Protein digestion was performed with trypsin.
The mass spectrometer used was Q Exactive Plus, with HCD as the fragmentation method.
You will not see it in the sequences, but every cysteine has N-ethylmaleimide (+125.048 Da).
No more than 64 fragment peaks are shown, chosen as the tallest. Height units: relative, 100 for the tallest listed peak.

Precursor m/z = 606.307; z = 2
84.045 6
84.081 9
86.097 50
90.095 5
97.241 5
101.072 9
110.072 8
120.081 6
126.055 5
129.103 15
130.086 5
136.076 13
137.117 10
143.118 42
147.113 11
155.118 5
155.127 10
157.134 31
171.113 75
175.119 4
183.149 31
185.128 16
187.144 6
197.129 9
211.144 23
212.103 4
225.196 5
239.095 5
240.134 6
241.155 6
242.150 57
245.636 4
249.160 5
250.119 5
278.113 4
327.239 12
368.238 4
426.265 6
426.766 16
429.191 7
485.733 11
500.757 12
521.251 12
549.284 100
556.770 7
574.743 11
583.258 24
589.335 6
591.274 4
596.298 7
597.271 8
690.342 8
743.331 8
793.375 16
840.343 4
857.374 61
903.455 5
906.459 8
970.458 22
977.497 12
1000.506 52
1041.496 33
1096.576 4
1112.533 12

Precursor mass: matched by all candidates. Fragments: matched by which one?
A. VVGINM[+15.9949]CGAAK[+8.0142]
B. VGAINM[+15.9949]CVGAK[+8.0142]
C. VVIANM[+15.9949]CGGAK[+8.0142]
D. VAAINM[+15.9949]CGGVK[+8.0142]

Chosen: D (VAAINM[+15.9949]CGGVK[+8.0142]).

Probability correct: 99%
Peak labels:
* 155.127 = y1
* 368.238 = y4
* 596.298 = y5
* 743.331 = y6
* 857.374 = y7
* 429.191 = y7++
* 970.458 = y8
* 485.733 = y8++
* 1041.496 = y9
* 521.251 = y9++
* 1112.533 = y10
* 556.770 = y10++
* 171.113 = b2
* 242.150 = b3
* 137.117 = y1-H2O
* 793.375 = y7-CH4SO
* 840.343 = y7-NH3
* 906.459 = y8-CH4SO
* 977.497 = y9-CH4SO
* 143.118 = a2
* 157.134 = internal AI-CO
* 185.128 = internal AI
* 86.097 = Imm-L/I